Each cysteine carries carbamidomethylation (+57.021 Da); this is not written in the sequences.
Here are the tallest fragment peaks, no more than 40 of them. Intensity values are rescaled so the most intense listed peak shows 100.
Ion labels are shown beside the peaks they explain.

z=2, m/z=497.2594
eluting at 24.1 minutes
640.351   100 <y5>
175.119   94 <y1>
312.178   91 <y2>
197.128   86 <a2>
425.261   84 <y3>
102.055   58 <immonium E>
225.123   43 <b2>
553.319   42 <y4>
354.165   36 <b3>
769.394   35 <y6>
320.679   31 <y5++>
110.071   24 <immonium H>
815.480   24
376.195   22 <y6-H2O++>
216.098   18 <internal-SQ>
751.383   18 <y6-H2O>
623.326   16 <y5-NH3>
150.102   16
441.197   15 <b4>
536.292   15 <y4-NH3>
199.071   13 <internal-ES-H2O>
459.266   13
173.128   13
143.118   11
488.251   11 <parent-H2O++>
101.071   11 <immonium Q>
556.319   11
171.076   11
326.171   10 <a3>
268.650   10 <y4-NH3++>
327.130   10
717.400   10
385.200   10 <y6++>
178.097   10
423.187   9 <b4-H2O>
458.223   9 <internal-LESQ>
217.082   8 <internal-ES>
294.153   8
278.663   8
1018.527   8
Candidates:
  [-17.0265]-QLESQLHR, almost certain
Formula: C42H68N14O14
Share of listed intensity explained: 86%
Cleavages seen: 6 of 7
Measured neutral mass: 992.504 Da
Residues whose order the peaks leave open: Q1-L2

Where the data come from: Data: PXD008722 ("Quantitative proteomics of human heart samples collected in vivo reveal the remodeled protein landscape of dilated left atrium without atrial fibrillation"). Source species: Homo sapiens. Experimental condition: material: right atrium biopsy; clinical group: mitral valve regurgitation; fraction: 11. Protease: trypsin. The fragmentation method was HCD, and the measurements were made on Q Exactive.